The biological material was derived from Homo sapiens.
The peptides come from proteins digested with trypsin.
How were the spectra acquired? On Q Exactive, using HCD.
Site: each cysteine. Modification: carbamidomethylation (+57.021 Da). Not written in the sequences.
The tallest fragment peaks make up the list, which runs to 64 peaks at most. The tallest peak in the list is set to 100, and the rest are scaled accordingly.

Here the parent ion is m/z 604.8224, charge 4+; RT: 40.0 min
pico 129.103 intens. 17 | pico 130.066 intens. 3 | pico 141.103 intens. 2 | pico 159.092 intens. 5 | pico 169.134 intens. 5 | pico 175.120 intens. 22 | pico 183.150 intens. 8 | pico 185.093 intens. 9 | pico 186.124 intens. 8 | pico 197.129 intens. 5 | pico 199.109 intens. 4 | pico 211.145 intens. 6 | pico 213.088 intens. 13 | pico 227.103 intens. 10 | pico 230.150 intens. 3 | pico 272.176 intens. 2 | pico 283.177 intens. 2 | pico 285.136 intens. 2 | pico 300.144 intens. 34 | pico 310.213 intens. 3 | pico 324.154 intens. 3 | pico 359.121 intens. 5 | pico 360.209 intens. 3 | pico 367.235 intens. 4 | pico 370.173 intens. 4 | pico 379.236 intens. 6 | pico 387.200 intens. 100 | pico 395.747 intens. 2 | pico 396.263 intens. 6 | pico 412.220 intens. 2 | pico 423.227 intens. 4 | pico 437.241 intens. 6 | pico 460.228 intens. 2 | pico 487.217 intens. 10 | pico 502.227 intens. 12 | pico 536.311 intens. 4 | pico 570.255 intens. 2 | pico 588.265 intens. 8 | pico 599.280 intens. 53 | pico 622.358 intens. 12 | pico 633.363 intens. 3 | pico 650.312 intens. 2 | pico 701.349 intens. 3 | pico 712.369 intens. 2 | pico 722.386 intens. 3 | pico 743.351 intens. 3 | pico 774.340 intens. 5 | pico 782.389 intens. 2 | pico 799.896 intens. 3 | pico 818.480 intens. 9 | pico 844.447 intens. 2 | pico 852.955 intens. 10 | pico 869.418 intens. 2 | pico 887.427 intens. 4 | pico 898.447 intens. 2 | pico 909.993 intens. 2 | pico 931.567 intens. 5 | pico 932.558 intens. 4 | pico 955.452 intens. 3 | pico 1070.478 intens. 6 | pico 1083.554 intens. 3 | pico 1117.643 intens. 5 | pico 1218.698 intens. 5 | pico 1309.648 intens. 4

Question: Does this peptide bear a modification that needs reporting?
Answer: No, nothing to report.

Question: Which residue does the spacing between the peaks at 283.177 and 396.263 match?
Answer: The residue mass of leucine or isoleucine (L/I) is 113.084, which matches the gap of 113.086.

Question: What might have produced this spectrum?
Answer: GKPLPEPVLWTKDGGELPDPDR
Posterior probability: 99%
Close rivals: none

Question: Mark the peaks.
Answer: 159.092 (immonium W), 169.134 (int PV-CO), 175.120 (y1), 183.150 (int PL-CO), 185.093 (int PD-CO), 186.124 (b2), 197.129 (int PV), 199.109 (int PE-CO), 211.145 (int PL), 213.088 (int PD), 227.103 (int PE), 230.150 (int TK), 283.177 (b3), 300.144 (y5++), 310.213 (int PVL), 324.154 (int PEP), 359.121 (int DGGE), 360.209 (b7++), 370.173 (y3-NH3), 379.236 (b4-NH3), 387.200 (y3), 396.263 (b4), 423.227 (int PEPV), 437.241 (int PLPE), 502.227 (y4), 536.311 (int PEPVL), 599.280 (y5), 622.358 (b6), 633.363 (int PLPEPV), 650.312 (y12++), 712.369 (y6), 722.386 (int PEPVLW), 743.351 (y13++), 799.896 (y14++), 818.480 (b8), 844.447 (b16-NH3++), 852.955 (b16++), 931.567 (b9), 955.452 (y9), 1070.478 (y10), 1117.643 (b10), 1218.698 (b11)

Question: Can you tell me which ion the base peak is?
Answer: m/z 387.200 is labelled y3, which refers to the last 3 residues (PDR), charge 1+.

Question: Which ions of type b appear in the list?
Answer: b2, b3, b4, b6, b7, b8, b9, b10, b11 and b16.

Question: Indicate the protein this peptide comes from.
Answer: Cell adhesion molecule 2 (CADM2, Q8N3J6), residues 252 to 273.

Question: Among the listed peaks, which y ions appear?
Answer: y1, y3, y4, y5, y6, y9, y10, y12, y13 and y14.